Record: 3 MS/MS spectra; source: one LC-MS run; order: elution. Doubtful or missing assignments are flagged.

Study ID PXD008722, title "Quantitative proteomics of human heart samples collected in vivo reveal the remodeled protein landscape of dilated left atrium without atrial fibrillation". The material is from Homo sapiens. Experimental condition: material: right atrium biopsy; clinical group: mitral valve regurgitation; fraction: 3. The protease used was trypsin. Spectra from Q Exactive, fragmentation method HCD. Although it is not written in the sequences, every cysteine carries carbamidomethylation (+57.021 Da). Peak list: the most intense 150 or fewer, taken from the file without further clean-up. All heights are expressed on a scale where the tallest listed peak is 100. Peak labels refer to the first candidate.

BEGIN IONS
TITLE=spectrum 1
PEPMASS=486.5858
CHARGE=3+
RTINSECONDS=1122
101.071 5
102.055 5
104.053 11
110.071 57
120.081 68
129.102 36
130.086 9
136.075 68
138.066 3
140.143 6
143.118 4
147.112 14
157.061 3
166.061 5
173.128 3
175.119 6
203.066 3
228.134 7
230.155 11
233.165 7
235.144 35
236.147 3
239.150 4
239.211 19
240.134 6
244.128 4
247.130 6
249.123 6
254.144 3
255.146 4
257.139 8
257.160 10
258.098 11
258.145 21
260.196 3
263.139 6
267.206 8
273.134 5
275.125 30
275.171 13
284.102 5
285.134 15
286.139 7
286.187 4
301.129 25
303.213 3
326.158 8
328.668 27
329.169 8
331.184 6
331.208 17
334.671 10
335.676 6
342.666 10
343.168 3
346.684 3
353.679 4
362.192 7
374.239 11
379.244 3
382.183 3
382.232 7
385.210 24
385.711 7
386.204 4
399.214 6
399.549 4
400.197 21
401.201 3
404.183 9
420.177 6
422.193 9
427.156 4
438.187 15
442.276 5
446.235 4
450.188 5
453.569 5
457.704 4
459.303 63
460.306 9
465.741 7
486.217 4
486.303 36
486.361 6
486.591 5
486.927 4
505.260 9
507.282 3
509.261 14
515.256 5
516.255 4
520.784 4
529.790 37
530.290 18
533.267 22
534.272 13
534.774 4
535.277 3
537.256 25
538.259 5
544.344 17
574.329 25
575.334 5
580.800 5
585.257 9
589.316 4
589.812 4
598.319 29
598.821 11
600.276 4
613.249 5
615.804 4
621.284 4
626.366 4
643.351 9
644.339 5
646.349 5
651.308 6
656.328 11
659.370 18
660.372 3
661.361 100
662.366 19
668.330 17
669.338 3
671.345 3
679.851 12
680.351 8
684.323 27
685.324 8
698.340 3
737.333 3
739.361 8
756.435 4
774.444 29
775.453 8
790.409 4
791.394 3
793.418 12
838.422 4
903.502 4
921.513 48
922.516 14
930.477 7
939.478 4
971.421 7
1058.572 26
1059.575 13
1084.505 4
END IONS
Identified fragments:
- y1, 147.11
- y2, 275.17
- y3, 374.24
- y5, 544.34
- y6, 659.37
- y7, 790.41
- b3, 379.24
- b6, 668.33
- b6^2+, 334.67
- b8^2+, 457.70
- b9, 971.42
- b10, 1084.51
- y1-18, 129.10
- y1-17, 130.09
- y2-18, 257.16
- y2-17, 258.15
- y11-17^2+, 600.28
- b6-17, 651.31
- b6-17^2+, 326.16
- imm. Q, 101.07
- imm. M, 104.05
- imm. H, 110.07
- y6 13C, 660.37
- b6 13C, 669.34
Rank 1: KLHSSDMN(+0.98)GLVQK
Posterior probability: 0.90
Alternative assignments: none found
Modifications: deamidation on N8 | Mass error: +0.8 ppm | Bond coverage: 8 of 12 | Source protein: Laminin subunit alpha-4 (LAMA4, Q16363) | Residues the ladder does not order: K1-H3, S4-D6

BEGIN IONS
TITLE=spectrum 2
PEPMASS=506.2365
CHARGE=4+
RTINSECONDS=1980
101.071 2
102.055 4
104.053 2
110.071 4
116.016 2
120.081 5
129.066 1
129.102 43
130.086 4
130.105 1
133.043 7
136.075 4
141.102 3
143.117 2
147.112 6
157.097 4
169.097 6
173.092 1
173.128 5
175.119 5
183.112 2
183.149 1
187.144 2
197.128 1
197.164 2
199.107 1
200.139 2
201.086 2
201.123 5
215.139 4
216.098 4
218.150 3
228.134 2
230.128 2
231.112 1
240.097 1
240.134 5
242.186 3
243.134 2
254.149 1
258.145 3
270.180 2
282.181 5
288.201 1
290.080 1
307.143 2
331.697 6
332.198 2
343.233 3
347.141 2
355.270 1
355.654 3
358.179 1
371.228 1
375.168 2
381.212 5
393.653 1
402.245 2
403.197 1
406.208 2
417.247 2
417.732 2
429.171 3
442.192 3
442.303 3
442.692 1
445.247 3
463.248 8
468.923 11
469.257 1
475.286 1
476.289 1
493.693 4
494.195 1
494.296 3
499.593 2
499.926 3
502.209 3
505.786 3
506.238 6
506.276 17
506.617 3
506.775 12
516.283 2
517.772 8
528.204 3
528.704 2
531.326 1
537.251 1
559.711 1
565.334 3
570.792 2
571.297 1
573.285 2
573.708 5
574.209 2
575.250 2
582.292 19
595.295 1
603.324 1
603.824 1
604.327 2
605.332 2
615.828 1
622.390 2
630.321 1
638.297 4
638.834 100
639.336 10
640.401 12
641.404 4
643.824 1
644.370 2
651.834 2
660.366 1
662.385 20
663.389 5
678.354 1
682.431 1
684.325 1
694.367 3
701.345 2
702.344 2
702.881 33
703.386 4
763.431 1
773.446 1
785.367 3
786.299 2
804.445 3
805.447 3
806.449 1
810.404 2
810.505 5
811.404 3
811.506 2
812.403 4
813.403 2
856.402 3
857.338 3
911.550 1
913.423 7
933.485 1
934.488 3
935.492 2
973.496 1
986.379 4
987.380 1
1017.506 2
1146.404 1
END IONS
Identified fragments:
- y1, 147.11
- y2, 218.15
- y3, 381.21
- y4, 494.30
- y5, 565.33
- y6, 662.39
- y6^2+, 331.70
- y7, 763.43
- b6, 786.30
- b6^2+, 393.65
- b7, 857.34
- b7^2+, 429.17
- b8, 986.38
- b8^2+, 493.69
- b9, 1146.40
- b9^2+, 573.71
- y1-18, 129.10
- y1-17, 130.09
- y2-18, 200.14
- y2-17, 201.12
- y4-18, 476.29
- parent^4+, 506.24
- imm. E, 102.06
- imm. M, 104.05
- imm. H, 110.07
- imm. C(cam), 133.04
- imm. Y, 136.08
- y1-18 13C, 130.11
- y6^2+ 13C, 332.20
- b8^2+ 13C, 494.20
- b9^2+ 13C, 574.21
- y6 13C, 663.39
- b8 13C, 987.38
Rank 1: KHNN(+0.98)CMAECLTPAIYAK
Posterior probability: 0.50
Alternative assignments: KHN(+0.98)NCMAECLTPAIYAK [0.45]
Source protein: Creatine kinase S-type, mitochondrial (CKMT2, P17540)

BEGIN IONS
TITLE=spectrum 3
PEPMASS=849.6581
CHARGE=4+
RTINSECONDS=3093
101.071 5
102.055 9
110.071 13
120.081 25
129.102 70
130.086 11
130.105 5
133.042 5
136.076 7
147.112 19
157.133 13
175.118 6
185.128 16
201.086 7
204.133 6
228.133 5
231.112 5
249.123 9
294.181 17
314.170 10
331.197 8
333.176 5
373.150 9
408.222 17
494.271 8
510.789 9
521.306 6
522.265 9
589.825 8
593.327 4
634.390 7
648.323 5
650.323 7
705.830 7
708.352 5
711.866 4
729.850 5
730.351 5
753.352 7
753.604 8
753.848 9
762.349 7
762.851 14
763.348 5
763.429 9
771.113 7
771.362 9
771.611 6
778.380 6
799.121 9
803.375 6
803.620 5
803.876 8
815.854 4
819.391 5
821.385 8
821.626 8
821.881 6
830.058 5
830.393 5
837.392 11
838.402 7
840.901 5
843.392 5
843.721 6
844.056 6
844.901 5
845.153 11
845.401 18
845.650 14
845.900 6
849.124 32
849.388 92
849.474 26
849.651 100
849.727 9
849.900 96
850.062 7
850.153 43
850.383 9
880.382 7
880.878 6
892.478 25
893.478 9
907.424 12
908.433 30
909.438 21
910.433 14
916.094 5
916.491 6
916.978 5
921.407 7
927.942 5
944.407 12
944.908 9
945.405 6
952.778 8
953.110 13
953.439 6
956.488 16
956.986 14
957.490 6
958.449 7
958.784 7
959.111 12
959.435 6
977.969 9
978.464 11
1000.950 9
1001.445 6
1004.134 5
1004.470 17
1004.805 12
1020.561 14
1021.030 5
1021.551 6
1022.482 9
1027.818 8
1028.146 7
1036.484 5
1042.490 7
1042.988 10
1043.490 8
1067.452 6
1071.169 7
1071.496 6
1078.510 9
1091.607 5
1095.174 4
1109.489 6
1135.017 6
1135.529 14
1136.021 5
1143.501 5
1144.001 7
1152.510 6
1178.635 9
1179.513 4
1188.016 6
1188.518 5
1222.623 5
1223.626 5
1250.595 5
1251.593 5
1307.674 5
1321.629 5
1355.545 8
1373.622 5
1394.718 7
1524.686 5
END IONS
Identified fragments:
- y1, 147.11
- y2, 294.18
- y3, 408.22
- y4, 521.31
- y5, 634.39
- y6, 763.43
- y7, 892.48
- y8, 1020.56
- y8^2+, 510.79
- y9, 1091.61
- y10, 1178.64
- y10^2+, 589.83
- y11, 1307.67
- y12, 1394.72
- y16^2+, 956.49
- y20^3+, 830.06
- y23^3+, 958.45
- y24^3+, 1004.13
- y25^3+, 1027.82
- y25^4+, 771.11
- y26^4+, 803.38
- b2, 185.13
- b3, 314.17
- b5, 522.27
- b6, 650.32
- b7, 778.38
- b8, 907.42
- b9, 1067.45
- b11, 1355.55
- b13^2+, 815.85
- b14^2+, 880.38
- b15^2+, 944.41
- b16^2+, 1000.95
- b19^2+, 1152.51
- b20^2+, 1188.02
- y1-18, 129.10
- y1-17, 130.09
- b19-18^2+, 1143.50
- a2, 157.13
- a5, 494.27
- parent-18^4+, 844.90
- parent-17^4+, 845.15
- AE internal, 201.09
- IN internal, 228.13
- imm. Q, 101.07
- imm. E, 102.06
- imm. H, 110.07
- imm. F, 120.08
- imm. C(cam), 133.04
- y1-18 13C, 130.11
- y25^4+ 13C, 771.36
- y25^4+ 13C2, 771.61
- y26^4+ 13C, 803.62
- y26^4+ 13C2, 803.88
- y20^3+ 13C, 830.39
- parent-17^4+ 13C, 845.40
- parent-17^4+ 13C2, 845.65
- parent-17^4+ 13C3, 845.90
- b14^2+ 13C, 880.88
- y7 13C, 893.48
- b8 13C, 908.43
- b8 13C2, 909.44
- b8 13C3, 910.43
- b15^2+ 13C, 944.91
- b15^2+ 13C2, 945.41
- y16^2+ 13C, 956.99
- y16^2+ 13C2, 957.49
- y23^3+ 13C, 958.78
- y23^3+ 13C2, 959.11
- b16^2+ 13C, 1001.45
- y24^3+ 13C, 1004.47
- y24^3+ 13C2, 1004.81
- y25^3+ 13C, 1028.15
- b19-18^2+ 13C, 1144.00
- b20^2+ 13C, 1188.52
Rank 1: LAEAHQQECCQKFEQLSESAKEELINFK isolated at M+1
Posterior probability: 0.99
Alternative assignments: none found
Modifications: only the fixed ones | Bond coverage: 25 of 27 | Source protein: Sorting nexin-5 (SNX5, Q9Y5X3) | Residues the ladder does not order: L1-A2, C10-Q11